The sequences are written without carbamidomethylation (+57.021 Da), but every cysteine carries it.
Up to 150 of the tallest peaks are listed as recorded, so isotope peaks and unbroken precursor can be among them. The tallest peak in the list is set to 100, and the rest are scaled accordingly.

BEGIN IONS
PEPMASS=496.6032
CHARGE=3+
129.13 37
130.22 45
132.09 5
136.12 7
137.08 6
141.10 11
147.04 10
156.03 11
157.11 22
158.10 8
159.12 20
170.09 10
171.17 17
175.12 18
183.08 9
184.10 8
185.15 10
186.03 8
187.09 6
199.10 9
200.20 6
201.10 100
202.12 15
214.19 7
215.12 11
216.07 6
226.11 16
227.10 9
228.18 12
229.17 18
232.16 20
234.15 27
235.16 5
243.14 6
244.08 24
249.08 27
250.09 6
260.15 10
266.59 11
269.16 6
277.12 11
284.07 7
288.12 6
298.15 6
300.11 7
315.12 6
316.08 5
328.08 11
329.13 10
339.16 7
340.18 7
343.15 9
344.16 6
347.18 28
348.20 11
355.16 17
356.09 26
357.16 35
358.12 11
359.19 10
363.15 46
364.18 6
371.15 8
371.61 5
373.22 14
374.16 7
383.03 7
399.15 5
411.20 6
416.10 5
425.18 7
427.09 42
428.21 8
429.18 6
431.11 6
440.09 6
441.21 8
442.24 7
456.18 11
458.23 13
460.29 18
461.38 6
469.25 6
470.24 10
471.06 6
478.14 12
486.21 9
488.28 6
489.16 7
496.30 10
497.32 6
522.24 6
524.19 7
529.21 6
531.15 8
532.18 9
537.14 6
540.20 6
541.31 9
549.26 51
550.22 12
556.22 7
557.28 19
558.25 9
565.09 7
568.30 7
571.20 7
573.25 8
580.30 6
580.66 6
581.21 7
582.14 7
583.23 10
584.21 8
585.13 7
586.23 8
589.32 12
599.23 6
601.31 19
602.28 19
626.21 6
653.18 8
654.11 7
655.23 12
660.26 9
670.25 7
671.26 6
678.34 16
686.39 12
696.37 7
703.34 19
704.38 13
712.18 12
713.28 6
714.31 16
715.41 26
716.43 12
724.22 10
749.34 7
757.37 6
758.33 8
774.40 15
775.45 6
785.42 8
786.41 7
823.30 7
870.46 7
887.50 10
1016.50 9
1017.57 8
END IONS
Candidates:
1. DIDKELANELLSK (99%)
PTMs: none
Molecular formula: C64H110N16O24
Matched intensity: 21%
Backbone bonds with an ion: 10 of 12
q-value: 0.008
Organism: Trichodesmium erythraeum
Order not shown by the fragments: D1-I2, D3-K4
Fragment assignments:
- y1-18, 129.13
- y1, 147.04
- a2, 201.10
- b2, 229.17
- y2, 234.15
- y3, 347.18
- y4, 460.29
- y4 M+1, 461.38
- b5-18, 583.23
- y5, 589.32
- b5, 601.31
- y6, 703.34
- b6, 714.31
- y7, 774.40
- y7 M+1, 775.45
- b7, 785.42
- y8, 887.50
- y9, 1016.50

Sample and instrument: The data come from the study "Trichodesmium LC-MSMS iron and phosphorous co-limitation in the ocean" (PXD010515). Origin (species): Trichodesmium erythraeum IMS101. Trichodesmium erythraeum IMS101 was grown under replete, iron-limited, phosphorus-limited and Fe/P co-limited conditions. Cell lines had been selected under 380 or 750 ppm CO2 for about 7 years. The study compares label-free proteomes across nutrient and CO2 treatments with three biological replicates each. Sample conditions: strain: IMS101. Digested with trypsin. Acquisition instrument: Orbitrap Fusion. Fragments were measured at unit resolution, so match them within 0.5 m/z.